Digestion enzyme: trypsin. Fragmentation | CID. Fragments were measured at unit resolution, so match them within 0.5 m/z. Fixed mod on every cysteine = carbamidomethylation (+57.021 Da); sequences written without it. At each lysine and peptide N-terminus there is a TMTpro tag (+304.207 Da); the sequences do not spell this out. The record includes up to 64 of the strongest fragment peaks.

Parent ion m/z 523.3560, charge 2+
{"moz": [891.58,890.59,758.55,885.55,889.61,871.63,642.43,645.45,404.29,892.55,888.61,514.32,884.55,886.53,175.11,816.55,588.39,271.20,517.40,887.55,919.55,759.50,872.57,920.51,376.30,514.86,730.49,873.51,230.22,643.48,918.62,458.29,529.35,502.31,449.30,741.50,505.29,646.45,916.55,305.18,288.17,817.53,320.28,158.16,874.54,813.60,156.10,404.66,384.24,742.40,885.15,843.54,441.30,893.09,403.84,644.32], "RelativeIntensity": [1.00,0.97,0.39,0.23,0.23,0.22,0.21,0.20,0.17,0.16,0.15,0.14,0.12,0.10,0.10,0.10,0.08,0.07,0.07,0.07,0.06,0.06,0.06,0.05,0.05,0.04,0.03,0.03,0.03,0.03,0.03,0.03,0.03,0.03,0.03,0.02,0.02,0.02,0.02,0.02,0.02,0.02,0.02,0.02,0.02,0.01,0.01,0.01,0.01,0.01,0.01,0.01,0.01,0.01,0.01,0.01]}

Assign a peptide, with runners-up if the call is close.
VLAGILR (prob. 90%); alternatively VLAGLIR (prob. 5%)

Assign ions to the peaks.
175.11: y1
271.20: y2-NH3
288.17: y2
376.30: a1
404.29: b1
458.29: y4
514.32: p-H2O²⁺
517.40: b2
529.35: y5
588.39: b3
642.43: y6
643.48: y6 iso1
645.45: b4
646.45: b4 iso1
730.49: a5
741.50: b5-NH3
742.40: b5-NH3 iso1
758.55: b5
759.50: b5 iso1
871.63: b6
872.57: b6 iso1